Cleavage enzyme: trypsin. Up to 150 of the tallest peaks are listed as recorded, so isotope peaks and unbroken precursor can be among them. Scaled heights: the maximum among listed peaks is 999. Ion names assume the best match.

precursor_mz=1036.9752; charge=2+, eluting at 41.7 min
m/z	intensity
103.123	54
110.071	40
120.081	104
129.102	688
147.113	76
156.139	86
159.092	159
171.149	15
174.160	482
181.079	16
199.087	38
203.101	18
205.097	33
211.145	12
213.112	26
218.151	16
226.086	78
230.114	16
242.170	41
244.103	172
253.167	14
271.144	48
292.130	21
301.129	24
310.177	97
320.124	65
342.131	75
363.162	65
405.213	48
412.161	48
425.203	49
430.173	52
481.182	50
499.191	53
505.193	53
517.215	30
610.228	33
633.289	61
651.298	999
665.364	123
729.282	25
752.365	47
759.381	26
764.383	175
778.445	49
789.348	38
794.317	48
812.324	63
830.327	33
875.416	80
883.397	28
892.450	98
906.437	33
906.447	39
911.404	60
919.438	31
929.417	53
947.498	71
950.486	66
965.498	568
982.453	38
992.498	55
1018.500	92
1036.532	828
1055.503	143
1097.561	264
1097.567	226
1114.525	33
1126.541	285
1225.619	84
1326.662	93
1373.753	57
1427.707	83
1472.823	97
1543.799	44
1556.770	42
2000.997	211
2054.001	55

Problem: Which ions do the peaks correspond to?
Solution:
129.102	y1-H2O
147.113	y1
159.092	W immonium
226.086	b2-H2O
310.177	y2
342.131	int(PED)
405.213	int(YQI)
412.161	b3-H2O
425.203	y3
430.173	b3
499.191	b4-H2O
505.193	int(PEDY)
633.289	y5-H2O
651.298	y5
729.282	b6-H2O
764.383	y6
830.327	b7-H2O
875.416	y7-NH3
892.450	y7
906.437	y15-H2O++
1055.503	y8
1126.541	y9
1225.619	y10
1326.662	y11
1427.707	y12

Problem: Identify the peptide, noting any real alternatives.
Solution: ENWSETTVAYQIPEDYK
Confidence: 99%

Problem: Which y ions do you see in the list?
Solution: y1, y2, y3, y5, y6, y7, y8, y9, y10, y11 and y12.

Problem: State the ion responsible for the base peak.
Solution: The peak at m/z 651.298 belongs to y5, i.e. the last 5 residues (PEDYK), charge 1+.

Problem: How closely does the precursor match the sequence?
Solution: Referenced to the computed m/z of 1036.9760, the error is -0.8 ppm.